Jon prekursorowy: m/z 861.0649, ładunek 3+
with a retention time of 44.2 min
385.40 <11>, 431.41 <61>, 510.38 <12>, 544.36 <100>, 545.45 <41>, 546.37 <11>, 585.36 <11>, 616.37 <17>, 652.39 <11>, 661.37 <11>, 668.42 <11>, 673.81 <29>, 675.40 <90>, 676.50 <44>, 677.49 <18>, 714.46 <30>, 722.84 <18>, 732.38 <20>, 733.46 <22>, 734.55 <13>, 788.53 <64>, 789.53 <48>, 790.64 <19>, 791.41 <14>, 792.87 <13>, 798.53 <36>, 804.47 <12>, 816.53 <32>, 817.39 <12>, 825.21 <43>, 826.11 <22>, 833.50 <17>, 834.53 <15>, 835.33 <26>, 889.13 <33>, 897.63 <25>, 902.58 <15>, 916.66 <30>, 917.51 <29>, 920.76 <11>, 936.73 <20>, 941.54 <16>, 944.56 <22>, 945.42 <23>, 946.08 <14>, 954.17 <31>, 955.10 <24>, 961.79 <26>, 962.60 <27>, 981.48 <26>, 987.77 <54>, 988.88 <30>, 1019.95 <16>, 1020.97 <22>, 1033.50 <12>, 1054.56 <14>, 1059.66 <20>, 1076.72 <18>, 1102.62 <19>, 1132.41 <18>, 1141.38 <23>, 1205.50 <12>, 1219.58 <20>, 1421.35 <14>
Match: EREM[Oxidation]VATQQEM[Oxidation]NDAQLMLQQR
Chance of being right: 0.98
PTMs: oxidation on M4 and oxidation on M11; Formula: C102H173N33O39S3; Error: -0.1 ppm; Intensity explained: 45%; Bonds covered: 9 of 20; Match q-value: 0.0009; Organism: Sus scrofa; Precursor neutral mass: 2580.173 Da; Order not fixed by the main ion series: E1-V5, T7-N12, Q19-R21
Explained peaks:
385.40 <11> <unknown>, 431.41 <61> <y3>, 510.38 <12> <unknown>, 544.36 <100> <y4>, 545.45 <41> <y4 M+1>, 546.37 <11> <unknown>, 585.36 <11> <unknown>, 616.37 <17> <unknown>, 652.39 <11> <unknown>, 661.37 <11> <b5>, 668.42 <11> <unknown>, 673.81 <29> <unknown>, 675.40 <90> <y5>, 676.50 <44> <y5 M+1>, 677.49 <18> <unknown>, 714.46 <30> <b6-H2O>, 722.84 <18> <unknown>, 732.38 <20> <b6>, 733.46 <22> <unknown>, 734.55 <13> <unknown>, 788.53 <64> <y6>, 789.53 <48> <unknown>, 790.64 <19> <unknown>, 791.41 <14> <unknown>, 792.87 <13> <unknown>, 798.53 <36> <unknown>, 804.47 <12> <unknown>, 816.53 <32> <b7-NH3>, 817.39 <12> <b7-NH3 M+1>, 825.21 <43> <unknown>, 826.11 <22> <unknown>, 833.50 <17> <b7 or b14^2+>, 834.53 <15> <unknown>, 835.33 <26> <unknown>, 889.13 <33> <unknown>, 897.63 <25> <b15^2+>, 902.58 <15> <unknown>, 916.66 <30> <y7>, 917.51 <29> <unknown>, 920.76 <11> <unknown>, 936.73 <20> <unknown>, 941.54 <16> <unknown>, 944.56 <22> <b8-NH3>, 945.42 <23> <unknown>, 946.08 <14> <unknown>, 954.17 <31> <b16^2+>, 955.10 <24> <unknown>, 961.79 <26> <unknown>, 962.60 <27> <unknown>, 981.48 <26> <unknown>, 987.77 <54> <y8>, 988.88 <30> <y8 M+1>, 1019.95 <16> <unknown>, 1020.97 <22> <unknown>, 1033.50 <12> <unknown>, 1054.56 <14> <unknown>, 1059.66 <20> <unknown>, 1076.72 <18> <unknown>, 1102.62 <19> <y9>, 1132.41 <18> <unknown>, 1141.38 <23> <unknown>, 1205.50 <12> <unknown>, 1219.58 <20> <unknown>, 1421.35 <14> <unknown>

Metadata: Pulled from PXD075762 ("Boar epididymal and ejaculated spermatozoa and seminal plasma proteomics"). Derived from Sus scrofa domesticus. Conditions of this sample: strain: Pietrain; material: ejaculated spermatozoa; health: mature fertile; fraction: gel band 16; extract: SDS extraction, SDS-PAGE in-gel tryptic digest. The protein sample was treated with trypsin for digestion. Fragmentation was carried out by CID, with LTQ Orbitrap Velos as the instrument. MS2 resolution: low (0.5 m/z tolerance).